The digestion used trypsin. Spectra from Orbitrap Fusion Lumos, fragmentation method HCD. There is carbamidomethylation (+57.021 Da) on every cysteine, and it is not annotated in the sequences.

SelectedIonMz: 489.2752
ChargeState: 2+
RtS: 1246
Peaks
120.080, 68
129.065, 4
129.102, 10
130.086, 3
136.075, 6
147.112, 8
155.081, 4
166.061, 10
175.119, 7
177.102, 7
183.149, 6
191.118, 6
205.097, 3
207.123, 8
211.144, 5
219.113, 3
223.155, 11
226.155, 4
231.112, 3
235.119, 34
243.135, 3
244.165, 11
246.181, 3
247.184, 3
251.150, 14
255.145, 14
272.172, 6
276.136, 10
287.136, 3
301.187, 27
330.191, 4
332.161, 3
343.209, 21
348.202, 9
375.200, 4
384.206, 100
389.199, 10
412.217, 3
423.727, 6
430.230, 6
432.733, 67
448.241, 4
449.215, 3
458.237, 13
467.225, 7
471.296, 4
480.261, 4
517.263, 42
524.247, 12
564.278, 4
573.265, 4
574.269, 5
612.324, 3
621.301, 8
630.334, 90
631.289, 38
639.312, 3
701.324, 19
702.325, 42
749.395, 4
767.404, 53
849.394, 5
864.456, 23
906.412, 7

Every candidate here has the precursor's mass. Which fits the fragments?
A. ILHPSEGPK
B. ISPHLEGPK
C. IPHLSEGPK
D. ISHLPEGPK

Selected: C, IPHLSEGPK. Matched b and y ions by option: 7 for A, 6 for B, 11 for C and 6 for D.

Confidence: very high, 99%
Labelled peaks:
384.206  y7^2
432.733  y8^2
767.404  y7
517.263  y5
235.119  int. PH
301.187  y3
864.456  y8
251.150  int. HL
223.155  int. HL-28
244.165  y2
129.102  y1-18
348.202  b3
621.301  int. PHLSEG
147.112  y1
207.123  int. PH-28
467.225  int. HLSE
430.230  y4
183.149  a2
423.727  y8-18^2
211.144  b2
226.155  y2-18
749.395  y7-18
564.278  int. PHLSE
330.191  b3-18
375.200  y7-18^2
480.261  precursor-18^2
155.081  int. GP
130.086  y1-17
412.217  y4-18